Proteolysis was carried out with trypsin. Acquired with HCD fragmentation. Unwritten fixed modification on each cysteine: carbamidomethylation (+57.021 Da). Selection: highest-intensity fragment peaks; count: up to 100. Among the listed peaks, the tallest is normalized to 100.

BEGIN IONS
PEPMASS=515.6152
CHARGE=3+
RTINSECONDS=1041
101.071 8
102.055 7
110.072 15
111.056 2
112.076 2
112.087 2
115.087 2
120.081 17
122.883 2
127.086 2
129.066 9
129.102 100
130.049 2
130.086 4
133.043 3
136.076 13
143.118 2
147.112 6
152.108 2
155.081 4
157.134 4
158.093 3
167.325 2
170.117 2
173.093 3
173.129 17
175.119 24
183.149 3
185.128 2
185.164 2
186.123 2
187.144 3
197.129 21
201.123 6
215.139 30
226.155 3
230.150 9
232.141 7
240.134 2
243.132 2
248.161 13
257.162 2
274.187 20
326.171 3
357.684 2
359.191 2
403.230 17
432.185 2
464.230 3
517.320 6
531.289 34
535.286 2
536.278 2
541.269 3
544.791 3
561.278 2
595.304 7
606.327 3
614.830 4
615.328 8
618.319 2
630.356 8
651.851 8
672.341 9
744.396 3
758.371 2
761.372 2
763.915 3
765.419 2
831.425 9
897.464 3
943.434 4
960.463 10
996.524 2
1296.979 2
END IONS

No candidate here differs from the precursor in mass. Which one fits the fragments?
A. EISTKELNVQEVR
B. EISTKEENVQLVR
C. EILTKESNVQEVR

Result: C, EILTKESNVQEVR.

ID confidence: firm, 99%
Fragment matches: 101.071: imm Q, 102.055: a1, 112.087: imm R-NH3, 158.093: y1-NH3, 175.119: y1, 215.139: a2, 243.132: b2, 257.162: y2-NH3, 274.187: y2, 359.191: int. TKE, 403.230: y3, 531.289: y4, 536.278: y9-NH3++, 544.791: y9++, 595.304: y10++, 630.356: y5, 651.851: y11++, 744.396: y6, 831.425: y7, 897.464: b8-H2O, 943.434: y8-NH3, 960.463: y8, 996.524: b9-H2O